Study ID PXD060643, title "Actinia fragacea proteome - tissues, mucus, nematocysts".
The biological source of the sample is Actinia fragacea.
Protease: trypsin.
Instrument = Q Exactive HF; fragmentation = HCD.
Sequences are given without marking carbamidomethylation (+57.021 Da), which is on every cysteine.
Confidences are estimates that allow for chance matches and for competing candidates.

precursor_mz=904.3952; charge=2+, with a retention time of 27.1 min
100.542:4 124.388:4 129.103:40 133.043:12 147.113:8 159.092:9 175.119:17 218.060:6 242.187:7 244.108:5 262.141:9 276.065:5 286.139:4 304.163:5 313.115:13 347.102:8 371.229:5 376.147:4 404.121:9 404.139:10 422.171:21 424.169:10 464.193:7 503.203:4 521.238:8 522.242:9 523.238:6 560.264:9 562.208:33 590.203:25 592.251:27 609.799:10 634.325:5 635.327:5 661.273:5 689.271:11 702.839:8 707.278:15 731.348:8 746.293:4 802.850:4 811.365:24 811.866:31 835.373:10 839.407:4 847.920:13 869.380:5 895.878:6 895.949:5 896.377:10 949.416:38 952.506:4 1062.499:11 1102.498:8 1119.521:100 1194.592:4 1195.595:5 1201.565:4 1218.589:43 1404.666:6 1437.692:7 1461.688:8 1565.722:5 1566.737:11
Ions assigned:
y1+	175.119
y2+	304.163
y3+	464.193
y4+	592.251
y5+	707.278
y6+	835.373
y7+	949.416
y8+	1062.499
y9+	1119.521
y9++	560.264
y10+	1218.589
y10++	609.799
y11+	1404.666
y11++	702.839
y12+	1461.688
y12++	731.348
y13++	811.365
b3+	347.102
b4+	404.121
b5+	590.203
b6+	689.271
b7+	746.293
y8-NH3++	523.238
y9-NH3+	1102.498
y10-NH3+	1201.565
y13-NH3++	802.850
a5+	562.208
a6+	661.273
p-NH3++	895.878
internal CG	218.060
internal GW	244.108
internal DC	276.065
internal CGW	404.139
imm. C(cam)	133.043
imm. W	159.092
y13++ M+1	811.866
p-NH3++ M+1	896.377
Top candidate: ADCGWVGINKDQCER (confidence 0.99)
Elemental formula: C73H114N24O26S2; Theoretical neutral mass: 1806.7778 Da; Precursor mass error: -1.1 ppm; Intensity explained: 72%; Backbone bonds with an ion: 13 of 14; From protein: Integumentary mucin C.1-like (LOC116298803, A0A6P8IC48)